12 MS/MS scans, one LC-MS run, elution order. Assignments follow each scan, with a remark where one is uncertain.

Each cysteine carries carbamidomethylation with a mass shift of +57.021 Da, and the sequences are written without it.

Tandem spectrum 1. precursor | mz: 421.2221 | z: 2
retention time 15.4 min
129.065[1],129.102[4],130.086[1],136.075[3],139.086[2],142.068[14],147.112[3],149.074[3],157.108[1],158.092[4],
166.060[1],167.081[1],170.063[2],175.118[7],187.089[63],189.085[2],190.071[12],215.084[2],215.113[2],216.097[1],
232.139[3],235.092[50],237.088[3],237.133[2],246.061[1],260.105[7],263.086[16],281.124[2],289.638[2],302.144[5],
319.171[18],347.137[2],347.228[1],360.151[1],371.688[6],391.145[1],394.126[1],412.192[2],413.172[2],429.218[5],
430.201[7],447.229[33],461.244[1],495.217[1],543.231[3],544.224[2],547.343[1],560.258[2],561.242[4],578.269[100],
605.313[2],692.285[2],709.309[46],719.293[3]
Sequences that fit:
* VHEEVTK, probability 25%
* another sequence or form, probability 75%
Observed mass: 840.430 Da
Fragment ions: y1 (147.112); y3 (347.228); y5 (605.313); y6²⁺ (371.688); b2 (237.133); b4 (495.217); y1-H2O (129.102); y1-NH3 (130.086)

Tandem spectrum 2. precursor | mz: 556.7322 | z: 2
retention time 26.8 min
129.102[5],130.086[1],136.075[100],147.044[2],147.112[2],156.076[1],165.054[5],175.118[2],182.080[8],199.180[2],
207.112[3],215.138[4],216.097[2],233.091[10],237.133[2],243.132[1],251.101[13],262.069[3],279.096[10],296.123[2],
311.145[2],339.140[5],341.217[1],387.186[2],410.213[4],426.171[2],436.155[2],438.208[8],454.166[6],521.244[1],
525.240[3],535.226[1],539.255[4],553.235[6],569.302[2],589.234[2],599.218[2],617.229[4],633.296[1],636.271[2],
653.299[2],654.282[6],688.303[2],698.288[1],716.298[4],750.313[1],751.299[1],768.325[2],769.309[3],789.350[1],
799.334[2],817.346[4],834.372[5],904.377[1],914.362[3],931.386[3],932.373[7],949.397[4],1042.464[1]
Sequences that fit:
* YDGGSHVTNY, probability 99%
Precursor mass error: -6.5 ppm
Cleavages seen: 7 of 9
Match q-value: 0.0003
Observed mass: 1111.450 Da
Order not shown by the fragments: G3-S5
Fragment ions: y1 (182.080); y2 (296.123); y5 (633.296); y8 (834.372); y9 (949.397); b2 (279.096); b6 (617.229); b7 (716.298); b8 (817.346); b9 (931.386); y9-NH3 (932.373); b6-H2O (599.218); b7-H2O (698.288); b8-H2O (799.334); b9-NH3 (914.362); a2 (251.101); a6 (589.234); a7 (688.303); a8 (789.350); int. TN (216.097); int. HV (237.133); int. GGSH (339.140); imm(Y) (136.075)

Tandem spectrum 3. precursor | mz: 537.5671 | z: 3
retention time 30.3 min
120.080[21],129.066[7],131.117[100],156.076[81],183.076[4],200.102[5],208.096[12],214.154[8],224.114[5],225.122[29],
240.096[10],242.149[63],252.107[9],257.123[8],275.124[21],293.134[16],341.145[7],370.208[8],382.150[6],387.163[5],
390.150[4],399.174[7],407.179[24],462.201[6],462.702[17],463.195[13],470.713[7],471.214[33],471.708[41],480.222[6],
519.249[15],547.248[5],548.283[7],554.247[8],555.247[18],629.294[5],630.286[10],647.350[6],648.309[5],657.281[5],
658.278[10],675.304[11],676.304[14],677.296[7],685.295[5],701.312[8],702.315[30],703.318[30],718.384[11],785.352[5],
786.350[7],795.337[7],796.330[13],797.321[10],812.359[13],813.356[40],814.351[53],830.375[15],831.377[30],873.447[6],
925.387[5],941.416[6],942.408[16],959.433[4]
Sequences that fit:
* QLQDAEQEMEEMK selected as M+2, probability 40%
* another sequence or form, probability 60%
Observed mass: 1609.679 Da (M+2 peak)
Fragment ions: y6 (796.330); y7²⁺ (462.702); b2 (242.149); b3 (370.208); b8 (942.408); y6-NH3²⁺ (390.150); b2-NH3 (225.122); b8-NH3 (925.387); a2 (214.154)

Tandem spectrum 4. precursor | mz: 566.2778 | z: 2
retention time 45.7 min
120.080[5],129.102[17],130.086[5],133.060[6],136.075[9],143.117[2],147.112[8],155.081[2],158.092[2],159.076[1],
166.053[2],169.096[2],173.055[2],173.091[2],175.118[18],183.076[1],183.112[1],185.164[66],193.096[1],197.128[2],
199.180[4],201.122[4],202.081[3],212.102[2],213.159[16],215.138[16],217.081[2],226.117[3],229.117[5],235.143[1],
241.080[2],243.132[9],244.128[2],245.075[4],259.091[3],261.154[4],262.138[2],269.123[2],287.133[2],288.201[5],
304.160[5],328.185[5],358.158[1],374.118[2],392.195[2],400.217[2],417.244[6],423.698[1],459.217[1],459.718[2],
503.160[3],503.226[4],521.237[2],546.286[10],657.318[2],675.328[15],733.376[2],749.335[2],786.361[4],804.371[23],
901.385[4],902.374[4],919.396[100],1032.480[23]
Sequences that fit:
* VLDEEELER, probability 99%
Precursor mass error: -4.0 ppm
Cleavages seen: 8 of 8
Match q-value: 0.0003
Observed mass: 1130.541 Da
Order not shown by the fragments: none
Fragment ions: y1 (175.118); y2 (304.160); y3 (417.244); y4 (546.286); y5 (675.328); y6 (804.371); y7 (919.396); y8 (1032.480); b2 (213.159); b3 (328.185); y1-NH3 (158.092); y2-NH3 (287.133); y3-NH3 (400.217); y5-H2O (657.318); y6-H2O (786.361); y7-H2O (901.385); y7-NH3 (902.374); a2 (185.164); int. LD-CO (201.122); int. EL-CO (215.138); int. DE-CO (217.081); int. LD (229.117); int. EE-H2O (241.080); int. EL (243.132); int. DE (245.075); int. EE (259.091); int. LDE (358.158); int. DEE (374.118); int. DEEE (503.160)

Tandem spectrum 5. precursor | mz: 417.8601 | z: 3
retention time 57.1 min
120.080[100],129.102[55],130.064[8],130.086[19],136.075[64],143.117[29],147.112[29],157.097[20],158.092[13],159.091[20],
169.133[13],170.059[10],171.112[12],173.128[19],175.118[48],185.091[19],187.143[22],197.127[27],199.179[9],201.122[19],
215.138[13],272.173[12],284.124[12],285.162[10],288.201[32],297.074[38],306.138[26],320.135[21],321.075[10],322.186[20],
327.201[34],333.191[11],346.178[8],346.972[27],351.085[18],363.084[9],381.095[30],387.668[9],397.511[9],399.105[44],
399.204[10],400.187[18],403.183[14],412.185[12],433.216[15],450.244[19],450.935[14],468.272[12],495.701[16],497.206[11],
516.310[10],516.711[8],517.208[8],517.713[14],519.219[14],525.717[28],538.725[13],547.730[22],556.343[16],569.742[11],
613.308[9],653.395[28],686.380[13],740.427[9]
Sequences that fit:
* LTTGVEYQFR with a calcium ion in place of two protons (+37.947 Da); the site is not settled, probability 90%
Observed mass: 1250.558 Da
Fragment ions: y1 (175.118); y2 (322.186); y3 (450.244); y4 (613.308); y8²⁺ (519.219); y9²⁺ (569.742); b2 (215.138); y1-NH3 (158.092); y3-NH3 (433.216); b2-H2O (197.127); a2 (187.143); p-NH3³⁺ (412.185); imm(F) (120.080); imm(Y) (136.075)

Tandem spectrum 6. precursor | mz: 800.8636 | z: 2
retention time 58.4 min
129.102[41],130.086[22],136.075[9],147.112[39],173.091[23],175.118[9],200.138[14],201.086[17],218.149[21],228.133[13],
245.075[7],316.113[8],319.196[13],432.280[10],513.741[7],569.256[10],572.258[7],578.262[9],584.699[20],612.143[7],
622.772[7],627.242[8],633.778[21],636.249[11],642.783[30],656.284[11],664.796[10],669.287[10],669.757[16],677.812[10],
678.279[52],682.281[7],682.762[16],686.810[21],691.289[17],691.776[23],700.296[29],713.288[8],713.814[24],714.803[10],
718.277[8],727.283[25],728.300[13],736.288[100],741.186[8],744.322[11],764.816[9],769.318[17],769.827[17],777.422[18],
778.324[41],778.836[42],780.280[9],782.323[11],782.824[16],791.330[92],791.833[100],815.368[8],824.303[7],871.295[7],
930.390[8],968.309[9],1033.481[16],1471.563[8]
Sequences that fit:
* LDQTGGVDFQAANVK + a calcium ion in place of two protons (+37.947 Da) (site open), probability 40%
* another sequence or form, probability 60%
Observed mass: 1599.713 Da
Fragment ions: y1 (147.112); y7 (777.422); y8 (930.390); y12²⁺ (622.772); y13²⁺ (686.810); y14²⁺ (744.322); b6 (572.258); b8 (824.303); y1-H2O (129.102); y1-NH3 (130.086); y13-H2O²⁺ (677.812)

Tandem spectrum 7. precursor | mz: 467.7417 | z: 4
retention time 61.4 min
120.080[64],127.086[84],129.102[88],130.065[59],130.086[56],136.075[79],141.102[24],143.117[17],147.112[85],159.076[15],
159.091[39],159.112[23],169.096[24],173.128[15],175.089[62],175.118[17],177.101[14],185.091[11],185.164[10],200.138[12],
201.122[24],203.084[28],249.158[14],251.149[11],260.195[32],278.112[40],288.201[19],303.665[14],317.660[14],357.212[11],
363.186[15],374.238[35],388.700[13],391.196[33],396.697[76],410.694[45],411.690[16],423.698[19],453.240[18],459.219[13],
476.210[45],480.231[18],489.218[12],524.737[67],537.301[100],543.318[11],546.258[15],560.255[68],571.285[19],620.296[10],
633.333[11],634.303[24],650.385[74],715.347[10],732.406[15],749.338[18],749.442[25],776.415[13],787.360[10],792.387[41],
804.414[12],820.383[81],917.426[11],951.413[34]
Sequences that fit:
* AMMTHLHEPAVLYNLK, probability 99%
Precursor mass error: -5.7 ppm
Cleavages seen: 10 of 15
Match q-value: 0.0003
Observed mass: 1866.938 Da
Order not shown by the fragments: A1-M2, M3-H7
Fragment ions: y1 (147.112); y2 (260.195); y3 (374.238); y4 (537.301); y5 (650.385); b2 (203.084); b7²⁺ (411.690); b8 (951.413); b8²⁺ (476.210); b9²⁺ (524.737); b10²⁺ (560.255); y1-H2O (129.102); y1-NH3 (130.086); y3-NH3 (357.212); a2 (175.089); int. PA-CO (141.102); int. PA (169.096); int. HL (251.149); int. YN (278.112); int. LYN (391.196); imm(Y) (136.075)

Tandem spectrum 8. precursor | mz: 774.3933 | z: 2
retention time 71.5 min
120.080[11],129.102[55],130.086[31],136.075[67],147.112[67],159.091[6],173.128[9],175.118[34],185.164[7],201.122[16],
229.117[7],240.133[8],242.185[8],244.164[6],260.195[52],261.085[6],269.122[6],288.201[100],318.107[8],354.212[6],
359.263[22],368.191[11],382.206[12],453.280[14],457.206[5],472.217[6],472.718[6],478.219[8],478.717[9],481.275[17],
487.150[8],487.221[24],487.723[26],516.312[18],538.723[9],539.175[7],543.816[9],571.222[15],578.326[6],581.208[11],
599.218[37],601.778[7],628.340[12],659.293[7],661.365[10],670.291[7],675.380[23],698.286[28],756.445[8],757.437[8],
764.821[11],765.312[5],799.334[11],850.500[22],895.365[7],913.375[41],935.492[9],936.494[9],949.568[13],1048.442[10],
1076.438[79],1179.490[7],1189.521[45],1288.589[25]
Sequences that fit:
* YD[Dehydrated]GGSHVTNYIVLK, probability 80%
* YDGGS[Dehydrated]HVTNYIVLK, probability 10%
* another sequence or form, probability 10%
Too few site-determining ions to place the modification firmly.
Observed mass: 1546.772 Da
Fragment ions (top candidate): y1 (147.112); y2 (260.195); y3 (359.263); y7 (850.500); y8 (949.568); y9²⁺ (543.816); b2 (261.085); b3 (318.107); b6 (599.218); b7 (698.286); b8 (799.334); b9 (913.375); b10 (1076.438); b10²⁺ (538.723); b11 (1189.521); b12 (1288.589); y1-H2O (129.102); y1-NH3 (130.086); y2-H2O (242.185); y10-H2O²⁺ (578.326); b6-H2O (581.208); b9-H2O (895.365); a6 (571.222); a7 (670.291); a10 (1048.442); int. VT-CO (173.128); int. VT (201.122); imm(Y) (136.075)

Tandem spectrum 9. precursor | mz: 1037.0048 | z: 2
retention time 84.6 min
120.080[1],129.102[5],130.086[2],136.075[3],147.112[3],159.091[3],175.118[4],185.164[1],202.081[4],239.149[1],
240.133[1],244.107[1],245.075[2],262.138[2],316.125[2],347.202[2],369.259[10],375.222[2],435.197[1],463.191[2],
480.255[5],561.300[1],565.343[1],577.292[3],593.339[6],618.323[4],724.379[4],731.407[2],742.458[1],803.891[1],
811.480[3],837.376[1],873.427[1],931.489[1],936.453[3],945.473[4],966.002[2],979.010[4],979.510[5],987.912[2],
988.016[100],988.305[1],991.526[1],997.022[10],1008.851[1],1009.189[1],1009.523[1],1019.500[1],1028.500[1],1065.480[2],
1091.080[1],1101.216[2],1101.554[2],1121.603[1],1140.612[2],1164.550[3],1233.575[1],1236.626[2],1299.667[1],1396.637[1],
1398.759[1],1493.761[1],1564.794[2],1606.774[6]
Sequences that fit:
* LVRPLYS[Phospho]VEVMETETAR, probability 99%
Precursor mass error: -3.0 ppm
Cleavages seen: 8 of 16
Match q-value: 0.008
Observed mass: 2071.995 Da
Order not shown by the fragments: L1-R3, P4-Y6, E9-V10, M11-E12, T13-E14, T15-A16
Fragment ions: y1 (175.118); y3 (347.202); y5 (577.292); y7 (837.376); y9 (1065.480); y10 (1164.550); b3 (369.259); b6 (742.458); b10 (1236.626); y11-H3PO4 (1233.575); y12-H3PO4 (1396.637); y14-H3PO4 (1606.774); y14-H3PO4²⁺ (803.891); b7-H3PO4 (811.480); a2 (185.164); p-H3PO4²⁺ (988.016); imm(Y) (136.075)

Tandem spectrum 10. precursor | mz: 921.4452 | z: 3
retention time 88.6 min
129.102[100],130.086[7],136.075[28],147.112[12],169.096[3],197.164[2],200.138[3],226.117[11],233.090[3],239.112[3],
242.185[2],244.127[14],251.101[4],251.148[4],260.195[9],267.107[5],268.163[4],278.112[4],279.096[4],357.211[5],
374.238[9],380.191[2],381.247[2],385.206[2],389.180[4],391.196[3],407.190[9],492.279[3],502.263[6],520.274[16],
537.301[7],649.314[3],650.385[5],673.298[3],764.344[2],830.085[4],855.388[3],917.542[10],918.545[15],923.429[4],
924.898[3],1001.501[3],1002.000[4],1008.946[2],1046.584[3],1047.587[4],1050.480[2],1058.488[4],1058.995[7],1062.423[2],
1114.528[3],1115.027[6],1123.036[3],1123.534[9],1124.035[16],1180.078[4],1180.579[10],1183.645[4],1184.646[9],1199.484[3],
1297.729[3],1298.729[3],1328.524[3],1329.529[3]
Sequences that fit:
* YDKIEDMAMMTHLHEPAVLYNLK, probability 90%
Precursor mass error: -5.1 ppm
Cleavages seen: 13 of 22
Observed mass: 2761.314 Da
Order not shown by the fragments: Y1-D2, M7-L13, P16-V18
Fragment ions: y1 (147.112); y2 (260.195); y3 (374.238); y4 (537.301); y5 (650.385); y8 (917.542); y9 (1046.584); y10 (1183.645); b2 (279.096); b3 (407.190); b4 (520.274); b5 (649.314); b6 (764.344); y1-H2O (129.102); y1-NH3 (130.086); y2-H2O (242.185); y3-NH3 (357.211); b3-H2O (389.180); b4-H2O (502.263); a2 (251.101); a4 (492.279); int. PAV (268.163); int. LHE (380.191); int. PAVL (381.247); int. LYN (391.196); imm(Y) (136.075)

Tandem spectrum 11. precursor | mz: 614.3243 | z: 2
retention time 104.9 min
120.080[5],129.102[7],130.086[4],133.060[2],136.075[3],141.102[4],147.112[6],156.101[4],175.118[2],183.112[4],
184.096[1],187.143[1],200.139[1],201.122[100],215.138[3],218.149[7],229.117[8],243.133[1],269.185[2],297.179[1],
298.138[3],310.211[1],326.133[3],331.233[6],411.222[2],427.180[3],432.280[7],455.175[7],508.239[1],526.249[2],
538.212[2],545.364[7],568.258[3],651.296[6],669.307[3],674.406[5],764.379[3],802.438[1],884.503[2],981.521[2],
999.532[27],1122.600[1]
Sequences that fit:
* DIDD[Dehydrated]LELTLAK, probability 55%
* DID[Dehydrated]DLELTLAK, probability 30%
Too few site-determining ions to place the modification firmly.
Observed mass: 1226.634 Da
Fragment ions (top candidate): y1 (147.112); y2 (218.149); y3 (331.233); y4 (432.280); y5 (545.364); y6 (674.406); y8 (884.503); y9 (999.532); b2 (229.117); y1-H2O (129.102); y1-NH3 (130.086); y2-H2O (200.139); y9-H2O (981.521); b3-H2O (326.133); a2 (201.122); int. LT-CO (187.143); int. LT (215.138); int. LE (243.133); int. DD[Dehydrated]LE (455.175)

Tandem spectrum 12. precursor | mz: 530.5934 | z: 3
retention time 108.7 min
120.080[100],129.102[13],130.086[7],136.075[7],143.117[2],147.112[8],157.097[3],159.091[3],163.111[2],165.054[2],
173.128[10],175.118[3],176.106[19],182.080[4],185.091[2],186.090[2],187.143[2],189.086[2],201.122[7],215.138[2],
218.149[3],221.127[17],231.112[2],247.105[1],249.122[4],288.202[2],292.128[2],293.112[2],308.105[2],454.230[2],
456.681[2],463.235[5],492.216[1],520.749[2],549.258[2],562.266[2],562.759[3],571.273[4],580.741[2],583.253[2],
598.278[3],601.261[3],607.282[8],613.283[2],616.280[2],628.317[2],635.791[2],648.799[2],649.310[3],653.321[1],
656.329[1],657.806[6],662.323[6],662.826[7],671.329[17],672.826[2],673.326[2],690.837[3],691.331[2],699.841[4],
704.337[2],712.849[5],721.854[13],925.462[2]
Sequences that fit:
* FTSITDSLEQVLAK plus a calcium ion in place of two protons (+37.947 Da), site not determined, probability 90%
Observed mass: 1588.758 Da
Fragment ions: y1 (147.112); y2 (218.149); y8 (925.462); y8²⁺ (463.235); y9²⁺ (520.749); y10²⁺ (571.273); y12²⁺ (671.329); y13²⁺ (721.854); b2 (249.122); y1-H2O (129.102); y1-NH3 (130.086); y2-NH3 (201.122); y8-H2O²⁺ (454.230); y10-H2O²⁺ (562.266); y10-NH3²⁺ (562.759); y12-H2O²⁺ (662.323); y13-H2O²⁺ (712.849); b2-H2O (231.112); a2 (221.127); int. IT-CO (187.143); int. TS (189.086); int. IT (215.138); imm(F) (120.080); y12-H2O²⁺ iso1 (662.826)

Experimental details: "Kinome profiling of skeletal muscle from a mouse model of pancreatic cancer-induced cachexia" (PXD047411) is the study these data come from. Derived from Mus musculus. The study examines how pancreatic cancer-induced cachexia changes the active kinome of skeletal muscle. Mice received orthotopic pancreatic cancer cells or a sham surgery. Quadriceps muscle was collected when tumour-bearing mice showed cachexia and was profiled by kinase inhibitor bead enrichment and LC-MS/MS. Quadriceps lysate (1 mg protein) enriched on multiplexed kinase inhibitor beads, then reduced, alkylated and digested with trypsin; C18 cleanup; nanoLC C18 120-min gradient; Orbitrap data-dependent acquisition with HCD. Conditions of this sample: strain: C57BL/6J; material: quadriceps muscle; extract: multiplexed kinase inhibitor bead enrichment. The peptides come from proteins digested with trypsin. Instrument used: Q Exactive HF. Fragmentation used: HCD.